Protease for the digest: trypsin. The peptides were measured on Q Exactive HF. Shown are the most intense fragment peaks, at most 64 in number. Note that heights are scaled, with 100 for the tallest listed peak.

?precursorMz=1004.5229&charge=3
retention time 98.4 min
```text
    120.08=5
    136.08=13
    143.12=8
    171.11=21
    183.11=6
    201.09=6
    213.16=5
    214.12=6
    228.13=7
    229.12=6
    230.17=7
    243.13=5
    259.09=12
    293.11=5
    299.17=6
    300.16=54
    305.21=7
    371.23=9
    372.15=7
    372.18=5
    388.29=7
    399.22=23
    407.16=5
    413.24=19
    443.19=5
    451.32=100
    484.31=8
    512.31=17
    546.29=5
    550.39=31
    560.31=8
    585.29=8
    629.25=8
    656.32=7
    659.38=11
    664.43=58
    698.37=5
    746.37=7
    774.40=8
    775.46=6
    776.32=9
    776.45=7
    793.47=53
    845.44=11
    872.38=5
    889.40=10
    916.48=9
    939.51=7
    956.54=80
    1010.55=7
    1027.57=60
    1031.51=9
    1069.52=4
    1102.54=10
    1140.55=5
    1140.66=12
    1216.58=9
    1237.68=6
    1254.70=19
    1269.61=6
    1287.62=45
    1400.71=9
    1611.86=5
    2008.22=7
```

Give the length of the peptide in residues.
The peptide is 25 residues long.

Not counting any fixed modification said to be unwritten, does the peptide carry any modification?
The answer is yes: a TMTpro tag on K25.

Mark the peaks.
451.32: y1, 550.39: y2, 664.43: y3, 793.47: y4, 956.54: y5, 1027.57: y6, 1140.66: y7, 1254.70: y8, 1611.86: y11, 171.11: b2, 300.16: b3, 399.22: b4, 512.31: b5, 659.38: b6, 774.40: b7, 845.44: b8, 916.48: b9, 1031.51: b10, 1102.54: b11, 1216.58: b12, 1287.62: b13, 1400.71: b14, 775.46: y4-H2O, 776.45: y4-NH3, 939.51: y5-NH3, 1010.55: y6-NH3, 1237.68: y8-NH3, 1269.61: b13-H2O, 143.12: a2, 371.23: a4, 484.31: a5, 201.09: internal-AE, 213.16: internal-VL, 214.12: internal-VN, 228.13: internal-NL, 229.12: internal-EV, 243.13: internal-IE, 259.09: internal-EE, 293.11: internal-YE, 299.17: internal-NAI, 372.15: internal-ADAN, 372.18: internal-IEE, 407.16: internal-YEN, 413.24: internal-AEVL, 120.08: F immonium, 136.08: Y immonium, 305.21: tag ion

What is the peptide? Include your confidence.
- VAEVLFDAADANAIEEVNLAYENVK[TMTpro] (99%)

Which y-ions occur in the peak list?
y1, y2, y3, y4, y5, y6, y7, y8 and y11.